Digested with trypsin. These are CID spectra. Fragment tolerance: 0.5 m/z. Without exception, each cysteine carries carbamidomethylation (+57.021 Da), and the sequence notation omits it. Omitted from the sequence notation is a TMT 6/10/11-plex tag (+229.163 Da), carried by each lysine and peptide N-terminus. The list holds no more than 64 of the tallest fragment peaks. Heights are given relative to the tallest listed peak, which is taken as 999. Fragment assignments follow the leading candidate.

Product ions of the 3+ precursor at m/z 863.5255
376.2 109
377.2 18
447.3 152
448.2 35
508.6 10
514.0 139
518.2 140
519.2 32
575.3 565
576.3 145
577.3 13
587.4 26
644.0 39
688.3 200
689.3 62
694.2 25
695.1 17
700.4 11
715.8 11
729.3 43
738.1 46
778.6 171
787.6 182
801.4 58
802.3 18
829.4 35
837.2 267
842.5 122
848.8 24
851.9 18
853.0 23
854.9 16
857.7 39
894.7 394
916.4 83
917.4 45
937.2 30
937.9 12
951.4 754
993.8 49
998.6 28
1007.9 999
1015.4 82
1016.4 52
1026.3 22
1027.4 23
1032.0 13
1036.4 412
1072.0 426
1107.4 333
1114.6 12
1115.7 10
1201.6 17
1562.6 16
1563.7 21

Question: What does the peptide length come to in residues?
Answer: Residues: 18.

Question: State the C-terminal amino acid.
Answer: It is lysine (K).

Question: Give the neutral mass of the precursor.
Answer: The expression (m/z − 1.00728) × 3 evaluates to 2587.555 Da.

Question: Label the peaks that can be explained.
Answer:
376.2,y1 +K
447.3,y2 +A
518.2,y3 +A
575.3,y4 +G
688.3,y5 +I
801.4,y6 +L
916.4,y7 +D
1015.4,y8 +V
1114.6,y9 +V
1201.6,y10 +S
700.4,b2 +KL
1026.3,b5 +PND
514.0,b5++
644.0,b7++ +FL
694.2,b8++ +T
738.1,b9++ +S
787.6,b10++ +V
837.2,b11++ +V
894.7,b12++ +D
951.4,b13++ +L
1007.9,b14++ +I
1036.4,b15++ +G
1072.0,b16++ +A
1107.4,b17++ +A
778.6,b10-H2O++
857.7,p-H2O+++
377.2,y1 isotope
448.2,y2 isotope
519.2,y3 isotope
576.3,y4 isotope
689.3,y5 isotope
802.3,y6 isotope
917.4,y7 isotope
1016.4,y8 isotope
1115.7,y9 isotope

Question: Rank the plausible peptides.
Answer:
  KLPNDFLTSVVDLIGAAK	99%

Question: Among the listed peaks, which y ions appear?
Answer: y1, y2, y3, y4, y5, y6, y7, y8, y9 and y10.

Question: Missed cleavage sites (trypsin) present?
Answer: Total missed: 1 (after K1).

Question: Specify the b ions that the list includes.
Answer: b2, b5, b7, b8, b9, b10, b11, b12, b13, b14, b15, b16 and b17.

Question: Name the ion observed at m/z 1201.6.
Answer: Peak m/z 1201.6 -> y10: the last 10 residues (SVVDLIGAAK), charge 1+.